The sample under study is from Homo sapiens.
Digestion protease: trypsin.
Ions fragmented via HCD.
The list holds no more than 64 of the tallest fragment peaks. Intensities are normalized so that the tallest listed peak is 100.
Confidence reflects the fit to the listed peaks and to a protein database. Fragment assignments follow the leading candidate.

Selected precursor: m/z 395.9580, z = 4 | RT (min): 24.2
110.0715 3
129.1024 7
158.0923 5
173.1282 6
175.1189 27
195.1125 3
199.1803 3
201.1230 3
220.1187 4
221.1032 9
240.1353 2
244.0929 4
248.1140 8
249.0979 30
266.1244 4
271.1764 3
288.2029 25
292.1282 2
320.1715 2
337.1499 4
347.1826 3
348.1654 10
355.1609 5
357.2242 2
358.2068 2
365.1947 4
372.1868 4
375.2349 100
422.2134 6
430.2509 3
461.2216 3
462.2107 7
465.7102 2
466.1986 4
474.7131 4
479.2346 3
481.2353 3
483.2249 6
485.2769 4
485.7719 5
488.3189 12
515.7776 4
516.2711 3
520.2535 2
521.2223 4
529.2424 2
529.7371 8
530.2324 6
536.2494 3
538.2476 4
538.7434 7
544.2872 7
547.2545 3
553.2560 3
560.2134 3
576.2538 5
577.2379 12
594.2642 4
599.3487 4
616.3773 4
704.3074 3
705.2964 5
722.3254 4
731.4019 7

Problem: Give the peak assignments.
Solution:
  175.1189 y1
  288.2029 y2
  375.2349 y3
  488.3189 y4
  616.3773 y5
  731.4019 y6
  430.2509 y7++
  266.1244 b2
  365.1947 b3
  479.2346 b4
  594.2642 b5
  722.3254 b6
  483.2249 b8++
  547.2545 b9++
  158.0923 y1-NH3
  271.1764 y2-NH3
  357.2242 y3-H2O
  358.2068 y3-NH3
  599.3487 y5-NH3
  485.2769 y8-H2O++
  485.7719 y8-NH3++
  248.1140 b2-H2O
  249.0979 b2-NH3
  347.1826 b3-H2O
  348.1654 b3-NH3
  461.2216 b4-H2O
  462.2107 b4-NH3
  576.2538 b5-H2O
  577.2379 b5-NH3
  704.3074 b6-H2O
  705.2964 b6-NH3
  474.7131 b8-NH3++
  538.2476 b9-H2O++
  538.7434 b9-NH3++
  173.1282 internal LS-CO
  201.1230 internal LS
  244.0929 internal DQ
  372.1868 internal DQK
  110.0715 immonium H

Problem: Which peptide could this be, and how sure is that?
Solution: QHVNDQKDQLSLR
Assignment confidence: 99%
Other candidates: nothing close

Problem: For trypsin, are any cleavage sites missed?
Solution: The sequence shows 1: after K7.

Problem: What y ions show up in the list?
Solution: y1, y2, y3, y4, y5, y6 and y7.